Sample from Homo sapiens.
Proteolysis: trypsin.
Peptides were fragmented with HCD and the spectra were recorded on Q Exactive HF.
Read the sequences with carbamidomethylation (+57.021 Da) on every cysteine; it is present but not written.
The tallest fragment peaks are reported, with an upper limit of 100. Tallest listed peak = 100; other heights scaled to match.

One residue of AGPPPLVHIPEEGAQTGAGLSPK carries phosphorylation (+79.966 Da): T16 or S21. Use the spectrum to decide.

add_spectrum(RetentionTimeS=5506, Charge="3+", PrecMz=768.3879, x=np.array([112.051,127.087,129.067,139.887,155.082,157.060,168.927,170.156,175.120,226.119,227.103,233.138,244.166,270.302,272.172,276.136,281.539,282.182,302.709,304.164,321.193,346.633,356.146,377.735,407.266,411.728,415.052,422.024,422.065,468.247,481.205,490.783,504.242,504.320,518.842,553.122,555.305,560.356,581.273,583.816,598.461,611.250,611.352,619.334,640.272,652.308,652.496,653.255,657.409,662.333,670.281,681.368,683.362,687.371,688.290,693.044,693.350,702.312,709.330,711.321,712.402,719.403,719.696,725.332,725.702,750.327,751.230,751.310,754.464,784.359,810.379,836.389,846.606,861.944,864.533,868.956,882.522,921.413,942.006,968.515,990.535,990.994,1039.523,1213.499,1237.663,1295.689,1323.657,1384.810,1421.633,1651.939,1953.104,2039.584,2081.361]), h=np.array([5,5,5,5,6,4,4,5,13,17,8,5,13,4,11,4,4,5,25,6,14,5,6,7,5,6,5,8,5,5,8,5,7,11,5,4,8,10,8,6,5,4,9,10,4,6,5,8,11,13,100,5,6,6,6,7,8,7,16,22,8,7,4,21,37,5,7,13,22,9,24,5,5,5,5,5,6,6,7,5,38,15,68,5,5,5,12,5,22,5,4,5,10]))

Take y5 at 581.273, y6 at 652.308 and y7 at 709.330: this evidence fits S21 and not T16. Answer: S21 (AGPPPLVHIPEEGAQTGAGLS[+79.9663]PK).

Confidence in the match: confident
Assigned peaks:
b2: 129.067
b3: 226.119
y2: 244.166
int PEE: 356.146
int PPLV: 407.266
int PPPLV: 504.320
int PLVHI: 560.356
y5: 581.273
y7-H3PO4: 611.352
b12 2+: 619.334
y6: 652.308
int PPLVHI: 657.409
y14-H3PO4 2+: 662.333
b14 2+: 683.362
y20 3+: 693.350
y14-H2O 2+: 702.312
y7: 709.330
y14 2+: 711.321
y8-H3PO4: 712.402
y21 3+: 725.702
y8: 810.379
y16 2+: 836.389
b18 2+: 861.944
b9: 882.522
y9-NH3: 921.413
y19-H3PO4 2+: 942.006
y11-H3PO4: 968.515
y20-H3PO4 2+: 990.535
y19 2+: 990.994
y20 2+: 1039.523
b12: 1237.663
y14-H3PO4: 1323.657
y14: 1421.633